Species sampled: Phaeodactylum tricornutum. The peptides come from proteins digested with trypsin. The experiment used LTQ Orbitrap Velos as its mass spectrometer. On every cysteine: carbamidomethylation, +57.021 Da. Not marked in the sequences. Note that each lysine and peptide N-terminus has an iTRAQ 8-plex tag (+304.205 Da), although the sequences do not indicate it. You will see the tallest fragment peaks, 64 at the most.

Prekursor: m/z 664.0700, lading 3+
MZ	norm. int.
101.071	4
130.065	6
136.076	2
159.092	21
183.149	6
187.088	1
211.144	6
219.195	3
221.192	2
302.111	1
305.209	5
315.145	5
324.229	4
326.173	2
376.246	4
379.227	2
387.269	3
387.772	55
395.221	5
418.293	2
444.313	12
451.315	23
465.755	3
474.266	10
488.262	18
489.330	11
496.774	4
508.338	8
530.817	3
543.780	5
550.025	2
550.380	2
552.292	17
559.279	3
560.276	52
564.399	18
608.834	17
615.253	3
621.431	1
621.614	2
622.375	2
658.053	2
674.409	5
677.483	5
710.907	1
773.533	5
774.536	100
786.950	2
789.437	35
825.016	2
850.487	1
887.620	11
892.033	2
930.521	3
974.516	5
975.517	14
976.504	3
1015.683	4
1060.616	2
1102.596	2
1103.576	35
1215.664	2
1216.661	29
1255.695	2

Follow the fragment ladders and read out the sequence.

Charge 3+ and m/z 664.0700 put the neutral mass of the precursor at 1989.188 Da.

Reading from the C-terminal end, the y series starts at water plus a proton (19.018):
y1 451.315: +432.297 = K(+304.21)
y2 564.399: +113.084 = L/I
y3 677.483: +113.084 = L/I
y4 774.536: +97.053 = P
y5 887.620: +113.084 = L/I
y6 1015.683: +128.063 = Q
How far from the last y ion to MH+? 974.51 = a gap (residues unknown)

b ladder from the N-terminus, baseline proton = 1.007:
b1 376.246: +375.239 = A with the terminal +304.21
b2 489.330: +113.084 = L/I
b4 674.409: +185.079 = a mass that would fit A + N, or G + Q
b5 789.437: +115.028 = D
b6 975.517: +186.080 = W
b7 1103.576: +128.059 = Q
b8 1216.661: +113.085 = L/I

From these steps alone: AL{185.079}DWQLPLLK. I and L are not distinguished.

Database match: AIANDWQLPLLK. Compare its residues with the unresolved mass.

185.079: AN, 185.080 by calculation
Total: 1989.187 Da calculated, 1989.188 Da from the precursor.

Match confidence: 0.99
What each peak is:
- y4, 774.54
- y4²⁺, 387.77
- b7, 1103.58
- b5, 789.44
- b8, 1216.66
- y1, 451.32
- immonium W, 159.09
- y2, 564.40
- b6, 975.52
- y5²⁺, 444.31
- y5, 887.62
- b2, 489.33
- y6²⁺, 508.34
- int(LP), 211.14
- int(LP-CO), 183.15
- y3, 677.48
- b4, 674.41
- intact tag, 305.21
- int(WQ), 315.15
- b1, 376.25
- immonium Q, 101.07
- y6, 1015.68
- int(LPL), 324.23
- int(DW), 302.11